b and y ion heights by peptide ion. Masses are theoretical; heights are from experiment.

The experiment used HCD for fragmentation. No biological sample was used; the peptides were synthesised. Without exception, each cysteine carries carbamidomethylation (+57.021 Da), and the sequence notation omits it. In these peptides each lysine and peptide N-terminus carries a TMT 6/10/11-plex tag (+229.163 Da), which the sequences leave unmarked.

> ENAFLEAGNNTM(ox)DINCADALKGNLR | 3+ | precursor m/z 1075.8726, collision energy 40
{175.119, 26} (y1)
{288.203, 5} (y2)
{359.213, 33} (b1)
{402.246, 6} (y3)
{408.766, 5} (y5++)
{459.267, 20} (y4)
{465.308, 2} (y6++)
{473.256, 37} (b2)
{500.827, 60} (y7++)
{544.293, 69} (b3)
{593.859, 4} (y9++)
{673.874, 5} (y10++)
{691.361, 100} (b4)
{730.896, 11} (y11++)
{787.438, 24} (y12++)
{804.445, 58} (b5)
{816.525, 9} (y5)
{844.951, 2} (y13++)
{929.609, 7} (y6)
{933.488, 70} (b6)
{1000.646, 40} (y7)
{1004.525, 24} (b7)
{1061.547, 17} (b8)
{1115.673, 11} (y8)
{1175.589, 16} (b9)
{1186.711, 12} (y9)
{1289.632, 6} (b10)
{1346.741, 10} (y10)
{1460.784, 14} (y11)
{1573.868, 7} (y12)

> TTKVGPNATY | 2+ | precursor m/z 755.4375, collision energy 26
{283.129, 3} (y2)
{331.218, 6} (b1)
{432.266, 2} (b2)
{473.310, 10} (b5++)
{521.837, 2} (b6++)
{565.262, 5} (y5)
{578.858, 31} (b7++)
{614.377, 63} (b8++)
{622.283, 7} (y6)
{664.901, 100} (b9++)
{721.352, 3} (y7)
{789.523, 7} (b3)
{888.592, 10} (b4)
{945.613, 6} (b5)
{1078.609, 2} (y8)
{1156.709, 1} (b7)
{1179.657, 4} (y9)
{1227.746, 1} (b8)

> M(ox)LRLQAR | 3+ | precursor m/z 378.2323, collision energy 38
{175.119, 100} (y1)
{244.153, 5} (y4++)
{246.156, 57} (y2)
{322.204, 30} (y5++)
{323.699, 5} (b3++)
{374.215, 98} (y3)
{377.206, 26} (b1)
{378.746, 87} (y6++)
{487.299, 99} (y4)

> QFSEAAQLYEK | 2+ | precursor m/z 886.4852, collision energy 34
{358.229, 100} (b1)
{376.276, 87} (y1)
{505.318, 69} (y2)
{592.329, 26} (b3)
{668.382, 56} (y3)
{721.372, 55} (b4)
{781.466, 38} (y4)
{792.409, 48} (b5)
{863.446, 42} (b6)
{909.524, 23} (y5)
{980.561, 23} (y6)
{991.505, 43} (b7)
{1051.599, 25} (y7)
{1104.589, 23} (b8)
{1180.641, 7} (y8)
{1267.652, 21} (b9)
{1396.695, 8} (b10)
{1414.742, 14} (y10)

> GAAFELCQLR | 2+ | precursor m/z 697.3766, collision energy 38
{175.119, 100} (y1)
{287.192, 18} (b1)
{288.203, 10} (y2)
{345.192, 6} (y5++)
{358.229, 19} (b2)
{429.266, 27} (b3)
{576.334, 30} (b4)
{689.376, 42} (y5)
{705.377, 75} (b5)
{818.461, 45} (b6)
{965.487, 12} (y7)
{978.492, 18} (b7)
{1036.524, 14} (y8)
{1106.550, 10} (b8)
{1107.562, 12} (y9)
{1219.634, 17} (b9)

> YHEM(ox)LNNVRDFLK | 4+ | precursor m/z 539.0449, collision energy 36
{245.184, 1} (y2++)
{265.650, 61} (b2++)
{330.171, 95} (b3++)
{376.276, 75} (y1)
{393.234, 53} (b1)
{403.689, 53} (b4++)
{454.282, 9} (y5++)
{460.231, 3} (b5++)
{468.241, 1} (b9+++)
{489.360, 29} (y2)
{503.816, 16} (y6++)
{506.584, 4} (b10+++)
{517.252, 5} (b6++)
{530.292, 97} (b2)
{560.837, 41} (y7++)
{574.274, 7} (b7++)
{587.649, 1} (y12+++)
{617.859, 100} (y8++)
{636.428, 20} (y3)
{659.335, 24} (b3)
{674.401, 96} (y9++)
{747.919, 14} (y10++)
{751.455, 14} (y4)
{759.372, 4} (b10++)
{806.370, 4} (b4)
{812.440, 7} (y11++)
{832.906, 3} (b11++)

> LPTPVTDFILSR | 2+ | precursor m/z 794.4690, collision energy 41
{175.119, 29} (y1)
{262.151, 9} (y2)
{343.254, 100} (b1)
{375.235, 9} (y3)
{440.307, 7} (b2)
{488.319, 7} (y4)
{541.355, 24} (b3)
{635.388, 100} (y5)
{737.476, 7} (b5)
{750.414, 9} (y6)
{838.524, 2} (b6)
{851.462, 16} (y7)
{950.531, 7} (y8)
{953.551, 28} (b7)
{1047.583, 30} (y9)
{1100.619, 9} (b8)
{1148.631, 6} (y10)
{1213.703, 2} (b9)
{1245.684, 82} (y11)
{1413.819, 3} (b11)

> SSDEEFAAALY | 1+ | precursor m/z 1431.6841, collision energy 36
{317.202, 12} (b1)
{404.234, 7} (b2)
{519.261, 74} (b3)
{648.304, 43} (b4)
{777.346, 100} (b5)
{924.415, 73} (b6)
{995.452, 67} (b7)
{1066.489, 39} (b8)
{1137.526, 12} (b9)
{1250.610, 1} (b10)

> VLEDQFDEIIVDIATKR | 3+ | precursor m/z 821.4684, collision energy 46
{175.119, 39} (y1)
{266.692, 2} (y2++)
{329.239, 77} (b1)
{352.734, 3} (y4++)
{409.276, 40} (y5++)
{442.323, 52} (b2)
{466.790, 2} (y6++)
{516.324, 4} (y7++)
{532.377, 4} (y2)
{571.365, 52} (b3)
{572.866, 3} (y8++)
{629.408, 3} (y9++)
{633.424, 6} (y3)
{686.392, 100} (b4)
{693.930, 2} (y10++)
{704.462, 16} (y4)
{814.451, 60} (b5)
{817.546, 44} (y5)
{932.573, 16} (y6)
{961.519, 9} (b6)
{1031.641, 20} (y7)
{1076.546, 44} (b7)
{1144.725, 16} (y8)
{1205.589, 27} (b8)
{1257.809, 5} (y9)
{1318.673, 4} (b9)
{1386.852, 4} (y10)
{1501.879, 3} (y11)
{1648.947, 2} (y12)

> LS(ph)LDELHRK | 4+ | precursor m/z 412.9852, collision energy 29
{223.817, 4} (y3+++)
{261.511, 6} (y4+++)
{266.692, 9} (y2++)
{304.526, 5} (y5+++)
{335.222, 51} (y3++)
{342.868, 10} (y6+++)
{343.254, 16} (b1)
{376.276, 27} (y1)
{380.563, 2} (y7+++)
{391.764, 64} (y4++)
{456.285, 81} (y5++)
{513.798, 100} (y6++)

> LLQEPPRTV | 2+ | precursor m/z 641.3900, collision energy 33
{219.134, 5} (y2)
{343.254, 27} (b1)
{375.235, 2} (y3)
{456.338, 17} (b2)
{470.267, 3} (y8++)
{472.288, 2} (y4)
{532.327, 23} (b7++)
{569.341, 100} (y5)
{582.851, 9} (b8++)
{584.397, 17} (b3)
{698.383, 6} (y6)
{713.440, 89} (b4)
{810.492, 3} (b5)
{826.442, 10} (y7)
{939.526, 17} (y8)